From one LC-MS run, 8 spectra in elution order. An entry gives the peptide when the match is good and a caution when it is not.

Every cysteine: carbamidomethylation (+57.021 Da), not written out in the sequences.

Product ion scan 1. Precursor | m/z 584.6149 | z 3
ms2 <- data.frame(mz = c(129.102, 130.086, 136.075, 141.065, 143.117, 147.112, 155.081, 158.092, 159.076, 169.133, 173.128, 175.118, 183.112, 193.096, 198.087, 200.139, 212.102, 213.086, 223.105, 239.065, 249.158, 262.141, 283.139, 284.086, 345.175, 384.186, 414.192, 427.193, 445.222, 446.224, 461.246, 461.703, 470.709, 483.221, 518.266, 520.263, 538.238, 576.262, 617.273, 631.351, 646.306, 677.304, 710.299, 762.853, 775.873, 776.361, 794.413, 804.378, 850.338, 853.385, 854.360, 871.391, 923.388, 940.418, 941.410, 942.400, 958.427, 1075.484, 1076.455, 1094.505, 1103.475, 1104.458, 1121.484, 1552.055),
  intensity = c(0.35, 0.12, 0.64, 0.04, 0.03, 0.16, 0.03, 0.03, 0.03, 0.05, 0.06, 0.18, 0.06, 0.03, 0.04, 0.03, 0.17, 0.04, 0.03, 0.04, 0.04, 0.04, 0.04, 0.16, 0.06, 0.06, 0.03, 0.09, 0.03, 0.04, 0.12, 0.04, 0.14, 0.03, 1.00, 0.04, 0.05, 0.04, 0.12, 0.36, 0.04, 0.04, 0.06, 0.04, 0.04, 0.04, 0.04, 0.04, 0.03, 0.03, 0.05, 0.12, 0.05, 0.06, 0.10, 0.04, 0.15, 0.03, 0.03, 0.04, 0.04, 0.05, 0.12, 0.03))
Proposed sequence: QVERGEGDSYIGGTQR
Posterior probability: 0.90
Modified residues: none
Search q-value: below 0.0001
Protein: Eukaryotic translation initiation factor 3 subunit L (PHATRDRAFT_1874, B7FV13)
Location: 441-456
Species: Phaeodactylum tricornutum
Observed mass: 1750.823 Da
Annotation: imm(Y) 136.08; int(GT-18) 141.07; y1-17 158.09; int(GT) 159.08; y1 175.12; a2 200.14; b8-18(2+) 427.19; y4 461.25; b9-18(2+) 470.71; y5 518.27; y6 631.35; b12(2+) 646.31; y14(2+) 762.85; y7 794.41; b8-18 853.39; b8-17 854.36; b8 871.39; b9-18 940.42; b9 958.43; b10-18 1103.48; b10-17 1104.46; b10 1121.48

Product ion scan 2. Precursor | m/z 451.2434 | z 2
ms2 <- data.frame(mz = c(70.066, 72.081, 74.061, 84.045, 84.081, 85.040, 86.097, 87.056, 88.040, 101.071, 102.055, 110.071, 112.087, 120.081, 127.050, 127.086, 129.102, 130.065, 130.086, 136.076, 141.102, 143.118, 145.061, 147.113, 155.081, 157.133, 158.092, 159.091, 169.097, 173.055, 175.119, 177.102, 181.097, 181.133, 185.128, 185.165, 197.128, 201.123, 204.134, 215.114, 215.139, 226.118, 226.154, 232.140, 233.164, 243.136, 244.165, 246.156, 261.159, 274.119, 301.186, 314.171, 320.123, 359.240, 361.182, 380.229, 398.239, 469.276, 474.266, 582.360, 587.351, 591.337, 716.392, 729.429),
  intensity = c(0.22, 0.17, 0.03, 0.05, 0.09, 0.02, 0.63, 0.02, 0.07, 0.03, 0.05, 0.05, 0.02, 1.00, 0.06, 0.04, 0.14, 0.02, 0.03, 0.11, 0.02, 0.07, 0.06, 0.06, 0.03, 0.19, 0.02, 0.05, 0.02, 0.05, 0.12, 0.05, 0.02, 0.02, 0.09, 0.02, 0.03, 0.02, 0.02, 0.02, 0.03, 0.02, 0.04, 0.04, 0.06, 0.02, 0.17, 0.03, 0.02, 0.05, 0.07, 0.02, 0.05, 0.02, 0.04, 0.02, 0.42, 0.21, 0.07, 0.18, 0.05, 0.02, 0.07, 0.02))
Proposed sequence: DGFLAPGPK
Posterior probability: 0.99
Modified residues: none
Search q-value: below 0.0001
Protein: NarL family transcriptional regulator (PTTT1_LOCUS8540, A0A8J9X1D6)
Location: 11-19
Species: Phaeodactylum tricornutum
Observed mass: 900.472 Da
Annotation: imm(P) 70.07; imm(K-17) 84.08; imm(L/I) 86.10; a1 88.04; imm(F) 120.08; int(PG-28) 127.09; y1-18 129.10; y1-17 130.09; int(AP-28) 141.10; a2 145.06; y1 147.11; int(PG) 155.08; int(LA-28) 157.13; int(AP) 169.10; b2 173.06; int(LA) 185.13; int(APG) 226.12; y2-18 226.15; int(FL-28) 233.16; y2 244.17; int(FL) 261.16; y3 301.19; b3 320.12; y4-18 380.23; y4 398.24; y5 469.28; y6 582.36; y7 729.43

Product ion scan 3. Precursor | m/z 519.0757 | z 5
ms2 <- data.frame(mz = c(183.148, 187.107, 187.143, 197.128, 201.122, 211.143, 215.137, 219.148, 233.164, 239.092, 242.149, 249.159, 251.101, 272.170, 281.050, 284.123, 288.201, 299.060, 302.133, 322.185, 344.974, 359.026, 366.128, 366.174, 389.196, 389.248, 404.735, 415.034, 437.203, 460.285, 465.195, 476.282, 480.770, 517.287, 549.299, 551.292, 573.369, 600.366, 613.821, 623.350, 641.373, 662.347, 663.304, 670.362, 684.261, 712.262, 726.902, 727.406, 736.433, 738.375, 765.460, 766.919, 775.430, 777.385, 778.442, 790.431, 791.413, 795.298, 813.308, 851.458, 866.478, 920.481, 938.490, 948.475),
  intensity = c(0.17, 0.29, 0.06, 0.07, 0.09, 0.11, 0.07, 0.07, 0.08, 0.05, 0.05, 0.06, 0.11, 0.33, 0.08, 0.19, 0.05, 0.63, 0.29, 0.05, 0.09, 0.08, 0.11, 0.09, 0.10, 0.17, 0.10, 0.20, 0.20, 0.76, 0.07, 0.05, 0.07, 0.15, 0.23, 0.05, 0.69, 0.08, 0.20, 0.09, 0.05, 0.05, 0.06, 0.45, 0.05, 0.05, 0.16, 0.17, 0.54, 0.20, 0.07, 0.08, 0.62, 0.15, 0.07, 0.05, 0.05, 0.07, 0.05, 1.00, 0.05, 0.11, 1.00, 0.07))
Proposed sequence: LQGYHNETVPILEHYRPNGVVR
Posterior probability: 0.90
Modified residues: none
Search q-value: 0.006
Protein: Adenylate kinase active site lid domain-containing protein (PTTT1_LOCUS12853, A0A8J9T915)
Location: 182-203
Species: Phaeodactylum tricornutum
Observed mass: 2590.342 Da
Annotation: b2 242.15; y8(2+) 480.77; y13(3+) 517.29; y9(2+) 549.30; y10(2+) 613.82; y6 641.37; y11(2+) 670.36; y12(2+) 726.90; y12(2+) M+1 727.41; y13-17(2+) 766.92; y13(2+) 775.43; y15-18(2+) 866.48

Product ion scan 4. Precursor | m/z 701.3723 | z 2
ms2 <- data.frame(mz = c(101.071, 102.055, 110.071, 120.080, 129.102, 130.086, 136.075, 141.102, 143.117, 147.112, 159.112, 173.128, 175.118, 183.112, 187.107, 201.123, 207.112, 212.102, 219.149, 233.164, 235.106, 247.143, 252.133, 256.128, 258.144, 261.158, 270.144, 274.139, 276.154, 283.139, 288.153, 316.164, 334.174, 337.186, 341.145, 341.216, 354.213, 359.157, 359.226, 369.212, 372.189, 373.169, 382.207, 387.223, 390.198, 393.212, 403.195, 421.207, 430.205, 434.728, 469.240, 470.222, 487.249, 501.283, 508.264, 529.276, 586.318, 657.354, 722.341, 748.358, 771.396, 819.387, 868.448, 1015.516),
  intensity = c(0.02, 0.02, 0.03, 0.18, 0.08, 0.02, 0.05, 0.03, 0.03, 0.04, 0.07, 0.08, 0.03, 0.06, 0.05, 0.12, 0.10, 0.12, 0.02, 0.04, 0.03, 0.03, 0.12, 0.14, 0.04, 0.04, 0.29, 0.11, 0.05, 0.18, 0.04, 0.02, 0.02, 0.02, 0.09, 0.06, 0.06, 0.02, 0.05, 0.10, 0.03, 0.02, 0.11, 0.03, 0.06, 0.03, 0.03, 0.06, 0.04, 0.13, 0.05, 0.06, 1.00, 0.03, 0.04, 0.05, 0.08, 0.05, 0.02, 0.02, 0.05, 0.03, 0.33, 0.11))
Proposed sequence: ISSVFPNAVPNEK
Posterior probability: 0.99
Modified residues: none
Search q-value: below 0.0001
Protein: Limiting CO2-inducible protein B/C beta carbonyic anhydrase domain-containing protein (pt32401, A0A173M023)
Location: 306-318
Species: Phaeodactylum tricornutum
Observed mass: 1400.730 Da
Annotation: imm(E) 102.06; imm(F) 120.08; y1-18 129.10; y1-17 130.09; y1 147.11; int(SV-28) 159.11; a2 173.13; b2-18 183.11; int(SV) 187.11; b2 201.12; int(PN) 212.10; int(VF-28) 219.15; int(VF) 247.14; int(SSV-18) 256.13; y2-18 258.14; b3-18 270.14; int(SSV) 274.14; y2 276.15; int(PNA) 283.14; b3 288.15; int(SVF-18) 316.16; int(SVF) 334.17; int(PNE) 341.15; a4 359.23; b4-18 369.21; y3-18 372.19; y3-17 373.17; int(PNAV) 382.21; b4 387.22; y3 390.20; int(SSVF) 421.21; int(FPNA) 430.21; y8(2+) 434.73; y4-18 469.24; y4-17 470.22; y4 487.25; y9(2+) 508.26; y5 586.32; y6 657.35; y7 771.40; y8 868.45; y9 1015.52

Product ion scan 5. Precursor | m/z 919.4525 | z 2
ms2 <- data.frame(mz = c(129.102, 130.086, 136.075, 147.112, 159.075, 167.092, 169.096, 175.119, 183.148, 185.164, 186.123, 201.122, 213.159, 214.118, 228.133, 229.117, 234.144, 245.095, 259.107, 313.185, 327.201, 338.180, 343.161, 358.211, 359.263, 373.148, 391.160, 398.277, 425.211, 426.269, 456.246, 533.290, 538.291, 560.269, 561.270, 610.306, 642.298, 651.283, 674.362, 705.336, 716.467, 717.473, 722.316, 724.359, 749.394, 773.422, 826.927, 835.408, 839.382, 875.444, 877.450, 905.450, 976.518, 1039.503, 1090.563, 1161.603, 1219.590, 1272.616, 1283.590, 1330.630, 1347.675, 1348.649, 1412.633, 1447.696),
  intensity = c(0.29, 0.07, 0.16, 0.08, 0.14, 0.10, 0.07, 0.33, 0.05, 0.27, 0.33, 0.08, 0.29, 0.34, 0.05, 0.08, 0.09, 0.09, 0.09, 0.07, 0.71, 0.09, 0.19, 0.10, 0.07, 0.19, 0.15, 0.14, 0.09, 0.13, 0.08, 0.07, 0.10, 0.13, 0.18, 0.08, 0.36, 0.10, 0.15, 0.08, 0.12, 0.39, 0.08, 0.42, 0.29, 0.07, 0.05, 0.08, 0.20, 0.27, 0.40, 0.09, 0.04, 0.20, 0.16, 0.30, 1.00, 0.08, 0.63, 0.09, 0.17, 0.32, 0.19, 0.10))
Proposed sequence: LVNVEPM[Oxidation]SLDGETVYR
Posterior probability: 0.99
Modified residues: oxidation on M7
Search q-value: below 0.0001
Protein: Biotin carboxylase (ACC2, B7GEB5)
Location: 1697-1712
Species: Phaeodactylum tricornutum
Observed mass: 1836.890 Da
Annotation: imm(Y) 136.08; y1 175.12; a2 185.16; b2 213.16; int(VNV) 313.19; b3 327.20; y2 338.18; int(NVE) 343.16; a4 398.28; b4 426.27; y4 538.29; y11(2+) 642.30; y6 724.36; y7 839.38; y9 1039.50; y11-64 1219.59; y11 1283.59; y12 1412.63; y13-64 1447.70

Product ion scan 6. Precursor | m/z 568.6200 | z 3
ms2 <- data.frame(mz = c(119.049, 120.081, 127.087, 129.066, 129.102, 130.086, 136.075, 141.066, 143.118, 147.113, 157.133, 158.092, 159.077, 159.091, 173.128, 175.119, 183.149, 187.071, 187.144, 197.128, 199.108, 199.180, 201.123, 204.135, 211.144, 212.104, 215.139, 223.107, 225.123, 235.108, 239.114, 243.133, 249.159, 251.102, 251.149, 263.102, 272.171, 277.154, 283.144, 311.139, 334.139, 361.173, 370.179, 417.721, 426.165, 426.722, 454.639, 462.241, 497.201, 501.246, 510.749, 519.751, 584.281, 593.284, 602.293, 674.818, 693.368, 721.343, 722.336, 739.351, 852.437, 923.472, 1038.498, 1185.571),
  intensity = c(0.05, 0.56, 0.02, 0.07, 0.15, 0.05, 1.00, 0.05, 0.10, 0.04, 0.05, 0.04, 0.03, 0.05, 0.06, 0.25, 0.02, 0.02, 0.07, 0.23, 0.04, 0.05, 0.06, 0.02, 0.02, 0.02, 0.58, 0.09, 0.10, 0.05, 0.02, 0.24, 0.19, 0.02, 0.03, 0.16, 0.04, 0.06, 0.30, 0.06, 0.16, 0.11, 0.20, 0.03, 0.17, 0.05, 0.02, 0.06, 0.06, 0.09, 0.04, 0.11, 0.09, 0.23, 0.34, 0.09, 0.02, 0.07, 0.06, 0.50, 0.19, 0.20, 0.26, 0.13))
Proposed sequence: ELIYFDALHTYYR
Posterior probability: 0.99
Modified residues: none
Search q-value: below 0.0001
Protein: Uncharacterized protein (PTTT1_LOCUS7165, A0A8J9TEY1)
Location: 142-154
Species: Phaeodactylum tricornutum
Observed mass: 1702.838 Da
Annotation: imm(F) 120.08; imm(Y) 136.08; y1-17 158.09; int(DA-28) 159.08; y1 175.12; int(DA) 187.07; a2 215.14; b2-18 225.12; int(FD-28) 235.11; int(HT) 239.11; b2 243.13; int(IY-28) 249.16; int(LH) 251.15; int(FD) 263.10; int(IY) 277.15; int(YF-28) 283.14; int(YF) 311.14; int(FDA) 334.14; y5-18(2+) 361.17; y5(2+) 370.18; y6-18(2+) 417.72; int(YFD) 426.17; y6(2+) 426.72; y7(2+) 462.24; int(YFDA) 497.20; y3 501.25; y8-18(2+) 510.75; y8(2+) 519.75; y4-18 584.28; y9(2+) 593.28; y4 602.29; y10(2+) 674.82; y5-18 721.34; y5-17 722.34; y5 739.35; y6 852.44; y7 923.47; y8 1038.50; y9 1185.57

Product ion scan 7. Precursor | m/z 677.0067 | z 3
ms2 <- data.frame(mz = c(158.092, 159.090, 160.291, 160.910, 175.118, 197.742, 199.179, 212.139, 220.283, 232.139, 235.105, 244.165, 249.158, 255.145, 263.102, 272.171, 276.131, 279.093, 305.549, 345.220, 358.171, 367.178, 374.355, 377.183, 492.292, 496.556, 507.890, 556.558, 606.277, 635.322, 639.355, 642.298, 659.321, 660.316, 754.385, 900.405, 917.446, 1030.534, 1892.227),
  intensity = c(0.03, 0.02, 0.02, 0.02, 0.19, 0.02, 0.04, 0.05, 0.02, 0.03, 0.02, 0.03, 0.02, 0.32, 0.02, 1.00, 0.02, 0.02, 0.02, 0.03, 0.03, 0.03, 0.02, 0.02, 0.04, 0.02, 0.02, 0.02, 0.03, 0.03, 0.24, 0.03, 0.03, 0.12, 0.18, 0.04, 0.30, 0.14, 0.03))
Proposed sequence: ILADGGDSGNVLYDFFIGR
Posterior probability: 0.99
Modified residues: none
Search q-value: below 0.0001
Protein: Delta(14)-sterol reductase ERG24 (PTTT1_LOCUS21086, A0A8J9T2J9)
Location: 208-226
Species: Phaeodactylum tricornutum
Observed mass: 2027.998 Da
Annotation: y1-17 158.09; y1 175.12; a2 199.18; y2 232.14; y3 345.22; int(SGNV) 358.17; y4 492.29; y5 639.36; b7 642.30; y6 754.39; b10 900.41; y7 917.45; y8 1030.53

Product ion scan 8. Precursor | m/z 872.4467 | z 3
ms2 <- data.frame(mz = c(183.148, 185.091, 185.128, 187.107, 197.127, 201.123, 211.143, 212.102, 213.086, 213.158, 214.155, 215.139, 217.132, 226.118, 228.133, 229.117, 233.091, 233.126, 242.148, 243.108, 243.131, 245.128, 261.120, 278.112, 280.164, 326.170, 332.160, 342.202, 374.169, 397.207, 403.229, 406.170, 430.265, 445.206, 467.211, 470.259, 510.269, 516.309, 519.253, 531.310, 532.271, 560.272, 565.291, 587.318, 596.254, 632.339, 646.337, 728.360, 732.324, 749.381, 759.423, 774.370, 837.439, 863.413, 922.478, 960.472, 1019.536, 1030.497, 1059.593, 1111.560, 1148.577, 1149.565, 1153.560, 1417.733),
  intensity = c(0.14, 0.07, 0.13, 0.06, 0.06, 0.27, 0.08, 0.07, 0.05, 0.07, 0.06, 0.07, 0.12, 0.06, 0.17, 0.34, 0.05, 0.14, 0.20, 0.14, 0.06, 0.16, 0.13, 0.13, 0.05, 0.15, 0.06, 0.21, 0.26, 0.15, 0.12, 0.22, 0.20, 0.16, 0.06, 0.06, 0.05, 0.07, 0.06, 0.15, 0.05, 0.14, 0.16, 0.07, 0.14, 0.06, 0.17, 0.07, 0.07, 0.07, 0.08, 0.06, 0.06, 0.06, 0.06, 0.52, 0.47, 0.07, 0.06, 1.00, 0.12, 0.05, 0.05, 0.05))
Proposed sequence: DLIVQIEPDYDLQIPNTWLSDK
Posterior probability: 0.60
Other possibilities: none of these (0.40)
Observed mass: 2614.318 Da
Annotation: a2 201.12; b2 229.12; b3 342.20; y6 749.38; y7 863.41; y8 960.47

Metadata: This one is from Phaeodactylum tricornutum. Conditions of this sample: material: cells. Protease: trypsin. The instrument was Q Exactive Plus.